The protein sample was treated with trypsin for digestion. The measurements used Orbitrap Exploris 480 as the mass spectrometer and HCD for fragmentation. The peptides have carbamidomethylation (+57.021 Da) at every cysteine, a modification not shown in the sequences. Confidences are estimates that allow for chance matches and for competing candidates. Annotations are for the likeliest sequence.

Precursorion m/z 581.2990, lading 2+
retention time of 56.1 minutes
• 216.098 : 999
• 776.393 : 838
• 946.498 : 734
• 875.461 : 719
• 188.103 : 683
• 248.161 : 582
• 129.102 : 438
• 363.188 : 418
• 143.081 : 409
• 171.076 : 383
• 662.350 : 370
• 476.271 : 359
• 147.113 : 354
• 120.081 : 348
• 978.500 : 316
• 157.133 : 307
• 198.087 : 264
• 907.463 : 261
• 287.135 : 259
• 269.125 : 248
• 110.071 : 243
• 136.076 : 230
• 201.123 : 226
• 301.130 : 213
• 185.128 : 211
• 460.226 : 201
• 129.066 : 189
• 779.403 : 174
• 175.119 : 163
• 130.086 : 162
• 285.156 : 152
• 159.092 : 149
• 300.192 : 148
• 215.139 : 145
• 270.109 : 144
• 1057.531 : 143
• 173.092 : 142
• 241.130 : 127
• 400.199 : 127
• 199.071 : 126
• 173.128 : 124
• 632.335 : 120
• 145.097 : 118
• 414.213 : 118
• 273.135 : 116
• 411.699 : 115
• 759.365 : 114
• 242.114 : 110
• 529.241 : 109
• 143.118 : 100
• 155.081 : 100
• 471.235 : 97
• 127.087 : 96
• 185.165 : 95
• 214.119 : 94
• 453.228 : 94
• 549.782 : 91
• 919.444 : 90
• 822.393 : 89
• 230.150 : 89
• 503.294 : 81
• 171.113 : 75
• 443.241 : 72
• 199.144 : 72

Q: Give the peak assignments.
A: y1 +K 147.113, y2 +T 248.161, y3 +D 363.188, y4 +L 476.271, y5 +W 662.350, y6 +N 776.393, y7 +V 875.461, y8 +A 946.498, b2 +NT 216.098, b3 +A 287.135, y1-H2O 129.102, y1-NH3 130.086, y2-H2O 230.150, y6-NH3 759.365, b2-H2O 198.087, b2-NH3 199.071, b3-H2O 269.125, b3-NH3 270.109, a2 188.103, internal AV-CO 143.118, internal TA-CO 145.097, internal TA-H2O 155.081, internal AV 171.113, internal TA 173.092, internal VN 214.119, internal NW-CO 273.135, internal AVN 285.156, internal NW 301.130, internal VNW 400.199, internal NWL 414.213, internal AVNW 471.235, internal NWLD 529.241, imm. W 159.092

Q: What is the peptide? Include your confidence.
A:
* NTAVNWLDTK [99%]

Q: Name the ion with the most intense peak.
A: Ion: b2. m/z: 216.098. Corresponds to the first 2 residues (NT), charge 1+.

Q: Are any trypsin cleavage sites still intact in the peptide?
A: None present.

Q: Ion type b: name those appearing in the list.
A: b2 and b3.